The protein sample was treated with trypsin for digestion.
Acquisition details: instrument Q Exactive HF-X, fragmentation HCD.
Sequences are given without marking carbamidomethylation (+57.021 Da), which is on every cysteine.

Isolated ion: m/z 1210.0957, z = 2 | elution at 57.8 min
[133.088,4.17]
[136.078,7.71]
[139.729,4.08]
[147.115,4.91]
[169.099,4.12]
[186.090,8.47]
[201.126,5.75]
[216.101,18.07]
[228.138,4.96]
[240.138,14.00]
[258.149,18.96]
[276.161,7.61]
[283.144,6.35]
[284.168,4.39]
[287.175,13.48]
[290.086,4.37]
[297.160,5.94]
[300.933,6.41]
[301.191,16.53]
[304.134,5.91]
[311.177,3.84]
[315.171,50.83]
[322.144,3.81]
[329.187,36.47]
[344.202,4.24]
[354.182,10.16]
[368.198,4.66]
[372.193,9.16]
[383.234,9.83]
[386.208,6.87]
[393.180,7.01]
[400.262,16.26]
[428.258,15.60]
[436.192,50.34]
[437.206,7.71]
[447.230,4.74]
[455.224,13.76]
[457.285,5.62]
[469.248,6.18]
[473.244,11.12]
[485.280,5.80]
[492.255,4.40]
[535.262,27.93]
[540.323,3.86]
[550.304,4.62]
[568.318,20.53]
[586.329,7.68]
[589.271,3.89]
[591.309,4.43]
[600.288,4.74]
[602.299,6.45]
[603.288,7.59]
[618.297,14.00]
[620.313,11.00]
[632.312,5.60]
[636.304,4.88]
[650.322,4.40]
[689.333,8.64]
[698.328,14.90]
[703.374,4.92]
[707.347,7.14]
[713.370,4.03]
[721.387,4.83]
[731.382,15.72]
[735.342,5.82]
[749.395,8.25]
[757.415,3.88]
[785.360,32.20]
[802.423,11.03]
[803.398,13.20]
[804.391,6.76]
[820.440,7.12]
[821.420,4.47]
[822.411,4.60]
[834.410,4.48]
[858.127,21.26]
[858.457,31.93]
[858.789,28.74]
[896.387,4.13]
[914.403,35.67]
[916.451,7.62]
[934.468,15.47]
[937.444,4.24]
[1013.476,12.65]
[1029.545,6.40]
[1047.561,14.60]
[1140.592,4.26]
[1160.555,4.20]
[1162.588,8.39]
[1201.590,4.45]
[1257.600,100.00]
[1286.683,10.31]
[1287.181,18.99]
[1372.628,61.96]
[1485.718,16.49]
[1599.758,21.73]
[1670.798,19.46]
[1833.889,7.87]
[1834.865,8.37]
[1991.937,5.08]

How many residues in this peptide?
Number of residues: 22.

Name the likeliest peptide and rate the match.
ISGAVGTYANIDPFVESYVCEK (confidence 99%)

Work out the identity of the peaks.
m/z 136.078: immonium Y
m/z 147.115: y1
m/z 186.090: int. AN
m/z 201.126: b2
m/z 216.101: int. SGA
m/z 228.138: int. NI
m/z 240.138: b3-H2O
m/z 258.149: b3
m/z 276.161: y2
m/z 290.086: int. CE
m/z 301.191: a4
m/z 304.134: int. GTY-H2O
m/z 311.177: b4-H2O
m/z 315.171: int. SGAV
m/z 322.144: int. GTY
m/z 329.187: b4
m/z 344.202: int. PFV
m/z 393.180: int. GTYA
m/z 400.262: a5
m/z 428.258: b5
m/z 436.192: y3
m/z 457.285: a6
m/z 473.244: int. IDPF
m/z 485.280: b6
m/z 535.262: y4
m/z 568.318: b7-H2O
m/z 586.329: b7
m/z 698.328: y5
m/z 731.382: b8-H2O
m/z 749.395: b8
m/z 785.360: y6
m/z 802.423: b9-H2O
m/z 896.387: y7-H2O
m/z 914.403: y7
m/z 934.468: b10
m/z 1013.476: y8
m/z 1029.545: b11-H2O
m/z 1047.561: b11
m/z 1160.555: y9
m/z 1162.588: b12
m/z 1201.590: p-NH3^2+
m/z 1257.600: y10
m/z 1372.628: y11
m/z 1485.718: y12
m/z 1599.758: y13
m/z 1670.798: y14
m/z 1991.937: y17

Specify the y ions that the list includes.
y1, y2, y3, y4, y5, y6, y7, y8, y9, y10, y11, y12, y13, y14 and y17.

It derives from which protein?
Adenylosuccinate lyase (CNY62_09015, A0A1D2LXH2, Brochothrix thermosphacta), residues 180 to 201 (other genes whose proteins hold it: 1).

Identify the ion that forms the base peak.
The signal at m/z 1257.600 is annotated y10: the last 10 residues (PFVESYVCEK), charge 1+.